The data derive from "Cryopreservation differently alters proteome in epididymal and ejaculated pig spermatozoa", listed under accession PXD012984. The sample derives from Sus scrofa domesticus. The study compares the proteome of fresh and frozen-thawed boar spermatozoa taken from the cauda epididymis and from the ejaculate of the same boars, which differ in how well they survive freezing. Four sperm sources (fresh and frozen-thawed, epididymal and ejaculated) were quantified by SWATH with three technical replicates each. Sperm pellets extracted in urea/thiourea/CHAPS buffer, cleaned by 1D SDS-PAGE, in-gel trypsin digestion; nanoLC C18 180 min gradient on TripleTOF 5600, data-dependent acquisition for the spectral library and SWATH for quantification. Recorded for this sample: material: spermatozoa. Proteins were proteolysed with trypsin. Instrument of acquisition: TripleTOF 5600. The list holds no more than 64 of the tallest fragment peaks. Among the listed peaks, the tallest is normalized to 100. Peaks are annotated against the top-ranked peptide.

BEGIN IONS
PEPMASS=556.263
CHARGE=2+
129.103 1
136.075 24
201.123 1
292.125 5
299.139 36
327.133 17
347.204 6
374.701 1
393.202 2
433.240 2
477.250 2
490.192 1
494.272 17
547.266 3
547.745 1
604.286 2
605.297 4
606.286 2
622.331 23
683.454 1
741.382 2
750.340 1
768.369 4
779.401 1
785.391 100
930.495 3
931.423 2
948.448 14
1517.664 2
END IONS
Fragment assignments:
136.075,imm Y
299.139,a2
327.133,b2
347.204,y3
393.202,y6^2
477.250,y4-NH3
490.192,b3
494.272,y4
547.266,parent-H2O^2
547.745,parent-NH3^2
605.297,y5-NH3
622.331,y5
768.369,y6-NH3
785.391,y6
931.423,y7-NH3
948.448,y7
Call: YYYQFTAR, 99%
PTMs: none
Chemical formula: C54H70N12O14
Intensity explained: 91%
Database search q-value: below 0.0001
From protein: Zona pellucida-binding protein 1 (ZPBP, Q29108)
Precursor neutral mass: 1110.511 Da
Stretches of unproven order: T6-R8